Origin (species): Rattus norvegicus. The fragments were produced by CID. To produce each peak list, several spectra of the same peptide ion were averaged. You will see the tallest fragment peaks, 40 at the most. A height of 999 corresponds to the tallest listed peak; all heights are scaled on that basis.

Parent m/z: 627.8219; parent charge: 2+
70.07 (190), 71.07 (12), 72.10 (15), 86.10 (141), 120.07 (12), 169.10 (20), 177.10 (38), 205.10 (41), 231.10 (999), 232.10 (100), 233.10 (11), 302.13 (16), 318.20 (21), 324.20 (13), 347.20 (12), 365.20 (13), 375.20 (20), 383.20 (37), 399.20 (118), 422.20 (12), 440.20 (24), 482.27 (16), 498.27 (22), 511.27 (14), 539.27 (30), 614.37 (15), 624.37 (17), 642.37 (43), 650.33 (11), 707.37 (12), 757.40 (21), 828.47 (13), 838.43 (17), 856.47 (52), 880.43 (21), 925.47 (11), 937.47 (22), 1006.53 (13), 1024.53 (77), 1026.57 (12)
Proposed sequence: GFIGPGIDVPAPD, firm, 99%
Modifications: none | Theoretical neutral mass: 1253.6292 Da | Backbone bonds with an ion: 8 of 12 | Source protein: Glutamate dehydrogenase 1, mitochondrial (Glud1, P10860) | Protein positions: 213-225
Assignments: y2+ = 231.10, imm P = 70.07, imm L/I = 86.10, y4+ = 399.20, y2+ isotope = 232.10, b11+ = 1024.53, b9+ = 856.47, b7+ = 642.37, b2+ = 205.10, a2+ = 177.10, internal PGID = 383.20, y10+ = 937.47, y5+ = 498.27, b8+ = 757.40, y9+ = 880.43, b4+ = 375.20, internal PA = 169.10, b7-H2O+ = 624.37, b9-H2O+ = 838.43, y3+ = 302.13, internal PGIDV = 482.27, a7+ = 614.37, b6-H2O+ = 511.27, a9+ = 828.47, b11-H2O+ = 1006.53, y2+ 2nd isotope = 233.10